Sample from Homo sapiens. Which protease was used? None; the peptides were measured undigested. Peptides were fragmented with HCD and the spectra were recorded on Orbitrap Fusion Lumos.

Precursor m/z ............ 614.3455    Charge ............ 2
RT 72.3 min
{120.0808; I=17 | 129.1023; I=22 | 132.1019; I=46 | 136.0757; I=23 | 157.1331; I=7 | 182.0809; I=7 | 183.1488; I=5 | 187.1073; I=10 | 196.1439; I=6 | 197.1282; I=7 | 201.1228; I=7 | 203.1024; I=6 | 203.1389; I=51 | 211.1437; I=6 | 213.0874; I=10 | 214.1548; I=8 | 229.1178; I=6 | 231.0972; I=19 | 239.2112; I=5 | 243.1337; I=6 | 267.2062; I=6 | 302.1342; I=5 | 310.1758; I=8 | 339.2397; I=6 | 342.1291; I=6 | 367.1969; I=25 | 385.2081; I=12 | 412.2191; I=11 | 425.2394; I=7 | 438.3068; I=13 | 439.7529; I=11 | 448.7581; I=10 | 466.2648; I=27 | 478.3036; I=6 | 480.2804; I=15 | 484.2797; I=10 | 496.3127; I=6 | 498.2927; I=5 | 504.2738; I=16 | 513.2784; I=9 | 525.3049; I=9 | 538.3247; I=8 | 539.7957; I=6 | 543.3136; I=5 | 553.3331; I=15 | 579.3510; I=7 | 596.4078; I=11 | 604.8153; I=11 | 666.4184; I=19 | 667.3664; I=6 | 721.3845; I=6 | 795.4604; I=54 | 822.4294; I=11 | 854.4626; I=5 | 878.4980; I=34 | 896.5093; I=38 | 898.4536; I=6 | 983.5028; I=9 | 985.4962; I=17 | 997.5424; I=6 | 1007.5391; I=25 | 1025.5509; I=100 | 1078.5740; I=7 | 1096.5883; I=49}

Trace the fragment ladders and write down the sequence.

Precursor neutral mass is 1226.676 Da (m/z 614.3455, charge state 2+).

The b ions, taken from the N-terminus, build up from a proton (1.007):
b 339.2397: +338.2324 = residues not identified by this step
b 438.3068: +99.0671 = V
b 553.3331: +115.0263 = D
b 666.4184: +113.0853 = L/I
b 795.4604: +129.0420 = E
b 896.5093: +101.0489 = T
b 1025.5509: +129.0416 = E
b 1096.5883: +71.0374 = A
Step from the last b ion to MH+ less water: 113.08 = L/I

These singly charged ions give only part of the sequence: [338.2324 Da]VDLETEAL. Read L as L or I.

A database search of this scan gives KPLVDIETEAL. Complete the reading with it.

The gap of 338.2324 is KPL, calculated 338.232.
Peptide mass: 1226.676 Da (calculated).

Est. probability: 99%
Interpreted peaks:
- 132.1019: y1
- 203.1389: y2
- 339.2397: b3
- 438.3068: b4
- 553.3331: b5
- 666.4184: b6
- 795.4604: b7
- 896.5093: b8
- 448.7581: b8++
- 1025.5509: b9
- 513.2784: b9++
- 1096.5883: b10
- 878.4980: b8-H2O
- 439.7529: b8-H2O++
- 1007.5391: b9-H2O
- 504.2738: b9-H2O++
- 1078.5740: b10-H2O
- 539.7957: b10-H2O++
- 183.1488: internal PL-CO
- 201.1228: internal DI-CO
- 203.1024: internal ET-CO
- 211.1437: internal PL
- 213.0874: internal ET-H2O
- 229.1178: internal DI
- 231.0972: internal ET
- 243.1337: internal IE
- 302.1342: internal TEA
- 425.2394: internal PLVD
- 538.3247: internal PLVDI
- 667.3664: internal PLVDIE